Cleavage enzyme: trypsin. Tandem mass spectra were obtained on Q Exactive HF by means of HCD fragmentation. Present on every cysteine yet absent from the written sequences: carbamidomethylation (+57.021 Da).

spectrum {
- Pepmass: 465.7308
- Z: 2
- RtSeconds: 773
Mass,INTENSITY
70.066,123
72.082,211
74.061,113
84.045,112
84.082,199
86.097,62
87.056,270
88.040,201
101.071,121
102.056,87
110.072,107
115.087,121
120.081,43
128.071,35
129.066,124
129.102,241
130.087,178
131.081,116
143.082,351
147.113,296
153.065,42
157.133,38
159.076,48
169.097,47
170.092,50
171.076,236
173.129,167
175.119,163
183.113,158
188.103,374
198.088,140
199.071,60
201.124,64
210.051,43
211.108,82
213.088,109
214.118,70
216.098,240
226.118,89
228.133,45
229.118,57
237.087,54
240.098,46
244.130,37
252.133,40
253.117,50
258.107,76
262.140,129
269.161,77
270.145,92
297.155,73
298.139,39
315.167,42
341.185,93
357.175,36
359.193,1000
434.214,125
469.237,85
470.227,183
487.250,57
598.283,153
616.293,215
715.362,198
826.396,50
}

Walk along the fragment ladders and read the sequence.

The precursor is at m/z 465.7308, its charge is 2+, and its neutral mass is 929.447 Da.

y ladder from the C-terminus, baseline water + proton = 19.018:
y1 147.113: +128.095 = K
y2 262.140: +115.027 = D
y3 359.193: +97.053 = P
y4 487.250: +128.057 = Q
y5 616.293: +129.043 = E
y6 715.362: +99.069 = V
Intact peptide (MH+) less the final y ion: 215.09 = tentatively N + T, or Q + S, order unknown

b-ion ladder, read starting at the N-terminus, from a single proton (1.007):
b2 216.098: +215.091 = tentatively N + T, or Q + S, order unknown
b3 315.167: +99.069 = V

These singly charged ions give only part of the sequence: (215.091 Da)VEQPDK.

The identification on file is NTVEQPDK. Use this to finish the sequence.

215.091 Da is NT, whose residues add up to 215.091.
Peptide mass: 929.445 Da (calculated).

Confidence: confident
Peak labels: 70.07 imm(P), 72.08 imm(V), 74.06 imm(T), 84.05 imm(E-H2O), 84.08 imm(K-NH3), 87.06 a1, 88.04 imm(D), 101.07 imm(Q), 102.06 imm(E), 129.10 y1-H2O, 130.09 y1-NH3, 147.11 y1, 173.13 TV-CO internal, 183.11 TV-H2O internal, 188.10 a2, 198.09 b2-H2O, 199.07 b2-NH3, 201.12 TV internal, 211.11 VE-H2O internal, 213.09 PD internal, 216.10 b2, 226.12 QP internal, 229.12 VE internal, 240.10 EQ-H2O internal, 244.13 y4 2+, 258.11 EQ internal, 262.14 y2, 297.16 b3-H2O, 298.14 b3-NH3, 315.17 b3, 341.19 y3-H2O, 357.18 VEQ internal, 359.19 y3, 469.24 y4-H2O, 470.23 y4-NH3, 487.25 y4, 598.28 y5-H2O, 616.29 y5, 715.36 y6